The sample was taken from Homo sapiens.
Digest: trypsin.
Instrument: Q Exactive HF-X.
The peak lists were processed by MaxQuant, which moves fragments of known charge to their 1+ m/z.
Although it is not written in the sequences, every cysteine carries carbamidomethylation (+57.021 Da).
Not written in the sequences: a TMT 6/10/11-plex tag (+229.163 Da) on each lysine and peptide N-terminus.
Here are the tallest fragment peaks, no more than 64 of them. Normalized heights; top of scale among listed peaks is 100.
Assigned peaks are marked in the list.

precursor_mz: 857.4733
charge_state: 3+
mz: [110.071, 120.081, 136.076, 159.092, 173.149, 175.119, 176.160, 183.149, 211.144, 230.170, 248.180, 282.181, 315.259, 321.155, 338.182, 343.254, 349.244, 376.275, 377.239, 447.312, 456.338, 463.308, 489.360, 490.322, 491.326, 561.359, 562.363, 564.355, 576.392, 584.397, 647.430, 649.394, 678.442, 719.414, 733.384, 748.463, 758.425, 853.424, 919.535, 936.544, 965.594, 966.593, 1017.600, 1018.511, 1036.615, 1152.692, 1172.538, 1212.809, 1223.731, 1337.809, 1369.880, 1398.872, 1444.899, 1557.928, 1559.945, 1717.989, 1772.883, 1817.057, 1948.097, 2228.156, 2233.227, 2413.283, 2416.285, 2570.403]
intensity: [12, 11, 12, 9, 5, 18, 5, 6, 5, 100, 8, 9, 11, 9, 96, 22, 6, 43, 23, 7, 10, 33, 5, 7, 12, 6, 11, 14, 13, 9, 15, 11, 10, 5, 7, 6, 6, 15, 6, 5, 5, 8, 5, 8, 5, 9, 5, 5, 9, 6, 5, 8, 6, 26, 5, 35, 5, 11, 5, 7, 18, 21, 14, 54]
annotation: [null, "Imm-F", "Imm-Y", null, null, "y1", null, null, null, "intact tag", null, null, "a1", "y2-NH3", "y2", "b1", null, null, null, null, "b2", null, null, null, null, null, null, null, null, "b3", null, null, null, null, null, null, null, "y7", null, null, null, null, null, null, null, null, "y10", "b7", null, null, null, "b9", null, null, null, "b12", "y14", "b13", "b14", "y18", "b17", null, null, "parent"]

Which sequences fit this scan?
LLQTIGKGEFGDVMLGDYR (prob. 99%)

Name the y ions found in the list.
y1, y2, y7, y10, y14 and y18.

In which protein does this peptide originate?
Tyrosine-protein kinase CSK (CSK, P41240), residues 197 to 215.

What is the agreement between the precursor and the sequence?
Calculated m/z 857.4733 implies an error of 0.0 ppm.